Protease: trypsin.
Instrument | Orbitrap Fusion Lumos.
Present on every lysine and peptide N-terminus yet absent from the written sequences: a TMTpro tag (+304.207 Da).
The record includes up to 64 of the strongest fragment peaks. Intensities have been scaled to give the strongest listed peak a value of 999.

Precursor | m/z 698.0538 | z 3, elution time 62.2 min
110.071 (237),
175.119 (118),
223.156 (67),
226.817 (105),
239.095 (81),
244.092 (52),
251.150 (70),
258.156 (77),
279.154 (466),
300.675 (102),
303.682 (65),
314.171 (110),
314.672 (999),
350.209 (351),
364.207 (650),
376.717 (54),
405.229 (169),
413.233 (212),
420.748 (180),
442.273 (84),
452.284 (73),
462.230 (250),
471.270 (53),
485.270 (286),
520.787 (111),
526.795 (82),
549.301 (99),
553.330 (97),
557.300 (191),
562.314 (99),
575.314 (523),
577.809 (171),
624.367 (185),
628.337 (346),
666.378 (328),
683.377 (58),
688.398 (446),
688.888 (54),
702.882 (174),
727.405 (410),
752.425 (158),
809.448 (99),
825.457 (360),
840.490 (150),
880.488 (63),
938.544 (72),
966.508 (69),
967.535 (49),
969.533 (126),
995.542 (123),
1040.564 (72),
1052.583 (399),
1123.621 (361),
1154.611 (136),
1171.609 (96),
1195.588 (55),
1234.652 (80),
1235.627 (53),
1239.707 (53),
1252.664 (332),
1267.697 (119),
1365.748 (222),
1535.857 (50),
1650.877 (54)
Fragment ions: 110.071 immonium H; 175.119 y1; 223.156 internal LH-CO; 251.150 internal LH; 279.154 b2^2; 314.171 internal LEA; 314.672 b3^2; 364.207 b4^2; 413.233 y7^2; 420.748 b5^2; 442.273 b1; 462.230 y4; 485.270 b6^2; 520.787 b7^2; 526.795 y10^2; 549.301 b8^2; 557.300 b2; 562.314 y11^2; 575.314 y5; 577.809 b9^2; 628.337 b3; 683.377 y13^2; 688.398 y6; 702.882 b11^2; 727.405 b4; 825.457 y7; 840.490 b5; 938.544 y8; 969.533 b6; 1040.564 b7; 1052.583 y10; 1123.621 y11; 1154.611 b9; 1234.652 y12-H2O; 1235.627 y12-NH3; 1239.707 a10; 1252.664 y12; 1267.697 b10; 1365.748 y13; 1535.857 y15; 1650.877 y16
Possible identities: {"HDAVLEAGGLHIIGTER": 0.99}
Formula: C85[13C]7H151N25[15N]2O28; Monoisotopic mass: 2091.1397 Da; Mass error: -0.1 ppm; Bond coverage: 14 of 16; Observed mass: 2091.140 Da; Residues the ladder does not order: G14-E16